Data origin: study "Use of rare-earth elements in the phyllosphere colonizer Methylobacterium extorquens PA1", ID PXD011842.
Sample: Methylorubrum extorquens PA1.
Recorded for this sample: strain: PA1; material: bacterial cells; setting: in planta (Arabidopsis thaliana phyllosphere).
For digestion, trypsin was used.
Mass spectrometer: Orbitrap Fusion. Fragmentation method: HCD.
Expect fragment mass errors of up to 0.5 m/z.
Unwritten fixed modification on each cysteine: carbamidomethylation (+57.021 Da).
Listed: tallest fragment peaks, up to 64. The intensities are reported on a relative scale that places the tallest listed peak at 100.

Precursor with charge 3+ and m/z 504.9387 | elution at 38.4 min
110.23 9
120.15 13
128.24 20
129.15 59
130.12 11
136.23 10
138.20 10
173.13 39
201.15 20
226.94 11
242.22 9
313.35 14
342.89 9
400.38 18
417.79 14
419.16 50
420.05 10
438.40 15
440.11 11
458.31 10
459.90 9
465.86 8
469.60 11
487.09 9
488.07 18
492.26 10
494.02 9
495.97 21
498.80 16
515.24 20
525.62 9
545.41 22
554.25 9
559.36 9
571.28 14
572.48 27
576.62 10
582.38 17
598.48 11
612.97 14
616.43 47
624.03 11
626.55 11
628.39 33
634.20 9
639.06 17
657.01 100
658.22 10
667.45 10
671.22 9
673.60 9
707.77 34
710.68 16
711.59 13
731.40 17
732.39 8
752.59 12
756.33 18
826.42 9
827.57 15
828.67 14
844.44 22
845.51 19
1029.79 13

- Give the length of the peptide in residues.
  The peptide is 15 residues long.

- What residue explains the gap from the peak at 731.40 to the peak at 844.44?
  The spacing of 113.04 matches leucine or isoleucine (L/I), whose residue mass is 113.08.

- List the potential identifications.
  VTGPEGKLDAGALER
Confidence: 99%

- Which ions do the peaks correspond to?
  {"657.01": "y13²⁺", "419.16": "y12³⁺", "616.43": "y6", "173.13": "a2", "707.77": "y14²⁺", "628.39": "y12²⁺", "545.41": "y5", "844.44": "y8", "515.24": "y10²⁺", "201.15": "b2", "731.40": "y7", "487.09": "y9²⁺", "732.39": "y7+i"}

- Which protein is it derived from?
  Isobutyryl-CoA dehydrogenase (ibd2, Q8RM51), residues 42 to 56; number of other genes with the same peptide: 2.

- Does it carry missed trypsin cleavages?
  It contains 1, located after K7.

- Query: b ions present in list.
  b2.